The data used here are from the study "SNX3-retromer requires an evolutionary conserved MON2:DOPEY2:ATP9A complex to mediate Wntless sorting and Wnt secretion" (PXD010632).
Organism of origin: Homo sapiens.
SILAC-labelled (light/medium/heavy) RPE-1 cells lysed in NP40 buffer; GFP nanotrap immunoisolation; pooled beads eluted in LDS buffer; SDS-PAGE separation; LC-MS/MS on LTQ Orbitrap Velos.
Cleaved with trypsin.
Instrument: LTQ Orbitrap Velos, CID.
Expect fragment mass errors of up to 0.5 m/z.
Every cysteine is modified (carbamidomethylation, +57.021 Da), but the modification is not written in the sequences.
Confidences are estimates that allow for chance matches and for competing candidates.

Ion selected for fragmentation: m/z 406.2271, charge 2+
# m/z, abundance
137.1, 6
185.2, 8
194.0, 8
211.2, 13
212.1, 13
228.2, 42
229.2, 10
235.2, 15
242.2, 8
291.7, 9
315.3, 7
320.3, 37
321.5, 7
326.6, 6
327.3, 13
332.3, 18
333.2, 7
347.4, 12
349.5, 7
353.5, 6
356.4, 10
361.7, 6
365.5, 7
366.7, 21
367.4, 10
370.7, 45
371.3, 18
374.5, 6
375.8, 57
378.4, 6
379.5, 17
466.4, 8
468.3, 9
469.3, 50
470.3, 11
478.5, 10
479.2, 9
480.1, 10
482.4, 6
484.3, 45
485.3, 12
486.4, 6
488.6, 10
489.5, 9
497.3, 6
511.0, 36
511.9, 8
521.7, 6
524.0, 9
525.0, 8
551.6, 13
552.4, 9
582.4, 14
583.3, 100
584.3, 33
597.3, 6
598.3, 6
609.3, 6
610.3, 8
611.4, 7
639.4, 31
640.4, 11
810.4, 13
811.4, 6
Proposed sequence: ATGLHFR[Label:13C(6)15N(4)] 99%
Chemical formula: C30[13C]6H56N8[15N]4O9
Explained intensity: 25%
Bond coverage: 6 of 6
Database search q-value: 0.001
Stretches of unproven order: none
Marked peaks: {"y1": 185.2, "y4^2": 291.7, "y5^2": 320.3, "y2": 332.3, "y6^2": 370.7, "y3": 469.3, "y3 M+1": 470.3, "b5": 480.1, "y4": 582.4, "b6-H2O": 609.3, "y5": 639.4, "y5 M+1": 640.4}